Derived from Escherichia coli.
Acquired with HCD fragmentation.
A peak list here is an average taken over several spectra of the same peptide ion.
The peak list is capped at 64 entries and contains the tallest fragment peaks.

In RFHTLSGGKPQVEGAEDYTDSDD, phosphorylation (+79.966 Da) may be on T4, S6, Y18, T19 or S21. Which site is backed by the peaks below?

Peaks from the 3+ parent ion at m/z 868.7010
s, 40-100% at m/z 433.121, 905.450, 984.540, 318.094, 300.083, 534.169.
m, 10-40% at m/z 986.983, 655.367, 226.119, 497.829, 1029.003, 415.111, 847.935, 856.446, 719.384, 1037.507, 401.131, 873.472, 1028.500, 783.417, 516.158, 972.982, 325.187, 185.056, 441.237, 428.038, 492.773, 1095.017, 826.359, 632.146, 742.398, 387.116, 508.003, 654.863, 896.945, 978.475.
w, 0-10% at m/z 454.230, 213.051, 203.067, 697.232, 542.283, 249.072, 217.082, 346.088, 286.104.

S21 fits b19²⁺ at 1037.507 and b20²⁺ at 1095.017; the alternative, T19, fails to. The modification must be on S21, not on Y18, to fit b18²⁺ at 986.983, b19²⁺ at 1037.507 and b20²⁺ at 1095.017. Judged by b17²⁺ at 905.450, b9 at 984.540 and b18²⁺ at 986.983, the fit is to S21 and not to S6. With the modification at S21, the peptide reads RFHTLSGGKPQVEGAEDYTDS(ph)DD.

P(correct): 99%
Assigned peaks:
* 217.082 = internal-TD
* 226.119 = internal-PQ
* 249.072 = y2
* 318.094 = y3-H3PO4
* 325.187 = internal-PQV
* 433.121 = y4-H3PO4
* 441.237 = b3
* 454.230 = internal-PQVE
* 492.773 = b9²⁺
* 534.169 = y5-H3PO4
* 542.283 = b4
* 632.146 = y5
* 654.863 = b12²⁺
* 655.367 = b5
* 697.232 = y6-H3PO4
* 719.384 = b13²⁺
* 742.398 = b6
* 783.417 = b15²⁺
* 847.935 = b16²⁺
* 856.446 = b8
* 896.945 = b17-NH3²⁺
* 905.450 = b17²⁺
* 978.475 = b18-NH3²⁺
* 984.540 = b9
* 986.983 = b18²⁺
* 1028.500 = b19-H2O²⁺
* 1029.003 = b19-H2O²⁺ 13C
* 1037.507 = b19²⁺
* 1095.017 = b20²⁺